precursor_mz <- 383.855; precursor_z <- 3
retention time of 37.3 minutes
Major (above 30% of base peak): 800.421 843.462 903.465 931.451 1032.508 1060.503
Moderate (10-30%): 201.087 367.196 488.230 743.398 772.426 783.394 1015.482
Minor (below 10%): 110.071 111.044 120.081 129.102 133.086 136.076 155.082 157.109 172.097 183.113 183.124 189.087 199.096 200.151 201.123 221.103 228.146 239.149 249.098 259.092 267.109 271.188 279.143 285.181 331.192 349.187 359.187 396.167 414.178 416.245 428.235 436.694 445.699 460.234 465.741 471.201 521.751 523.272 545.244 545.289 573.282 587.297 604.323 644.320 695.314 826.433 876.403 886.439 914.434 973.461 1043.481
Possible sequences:
1. RAMEVRGMEA 99%
Molecular formula: C45H80N16O15S2
Bonds covered: 7 of 9
Species: Homo sapiens
Measured neutral mass: 1148.543 Da
Annotated peaks: a9 1032.508 | b9 1060.503 | b7 800.421 | b6 743.398 | b7-NH3 783.394 | b4 488.230 | y2-H2O 201.087 | a7 772.426 | b9-NH3 1043.481 | b3 359.187 | a4 460.234 | b2 228.146 | b5 587.297 | y6-H2O 644.320 | b8-NH3 914.434 | b9-H2O 2+ 521.751 | a2 200.151 | a3 331.192 | b4-NH3 471.201

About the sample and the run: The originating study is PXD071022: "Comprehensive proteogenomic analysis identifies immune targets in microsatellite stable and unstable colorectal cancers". Source organism: Homo sapiens. Recorded for this sample: material: primary tumor tissue (colon); clinical group: colorectal adenocarcinoma; extract: HLA class I peptides (W6/32 immunoprecipitation). Take into account that no protease digestion was applied to these peptides. What were the spectra measured on? Orbitrap Ascend.